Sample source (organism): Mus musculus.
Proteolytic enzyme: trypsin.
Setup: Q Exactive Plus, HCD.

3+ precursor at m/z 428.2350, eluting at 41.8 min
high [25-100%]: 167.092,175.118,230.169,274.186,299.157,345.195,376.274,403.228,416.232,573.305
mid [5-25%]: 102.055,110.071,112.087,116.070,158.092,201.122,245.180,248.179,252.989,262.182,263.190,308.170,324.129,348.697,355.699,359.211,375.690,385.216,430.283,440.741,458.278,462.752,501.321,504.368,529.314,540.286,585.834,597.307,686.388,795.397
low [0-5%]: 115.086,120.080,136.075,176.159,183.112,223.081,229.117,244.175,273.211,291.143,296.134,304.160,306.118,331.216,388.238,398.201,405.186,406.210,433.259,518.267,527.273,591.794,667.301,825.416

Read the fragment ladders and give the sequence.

The neutral mass calculated from the precursor m/z 428.2350 and charge 3+ is 1281.683 Da.

Start at 19.018 (water plus a proton) and follow the y series from the C-terminus:
y1 175.118: +156.100 = R
y2 274.186: +99.068 = V
y3 403.228: +129.042 = E
y4 597.307: +194.079 = H(+57.02)
y6 825.416: +228.109 = a mass that would fit D + L/I, or E + V, or M + P
The whole peptide (MH+) lies 457.27 above the last y ion, matching a mass that would fit D + L/I, or E + V, or M + P, after taking off the terminal +229.16

b series from the N-terminal end, starting value H+ (1.007):
b1 345.195: +344.188 = D with the terminal +229.16
b2 458.278: +113.083 = L/I
b3 573.305: +115.027 = D
b4 686.388: +113.083 = L/I

The peptide in the match is [TMT6plex]-DIDIH[Carbamidomethyl]EVR, at 1281.688 Da by calculation. The mass differences alone cannot distinguish L from I.

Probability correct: 0.90
What each peak is: {"299.157": "y4^2+", "573.305": "b3", "175.118": "y1", "230.169": "tag ion", "274.186": "y2", "403.228": "y3", "345.195": "b1", "355.699": "y5^2+", "597.307": "y4", "102.055": "imm E", "158.092": "y1-NH3", "201.122": "int(ID-CO)", "324.129": "int(H[Carbamidomethyl]E)", "110.071": "imm H", "686.388": "b4", "308.170": "int(IH[Carbamidomethyl])", "458.278": "b2", "112.087": "imm R-NH3", "430.283": "a2", "385.216": "y3-H2O", "440.741": "b5^2+", "825.416": "y6", "296.134": "int(H[Carbamidomethyl]E-CO)", "229.117": "int(ID)", "306.118": "int(H[Carbamidomethyl]E-H2O)"}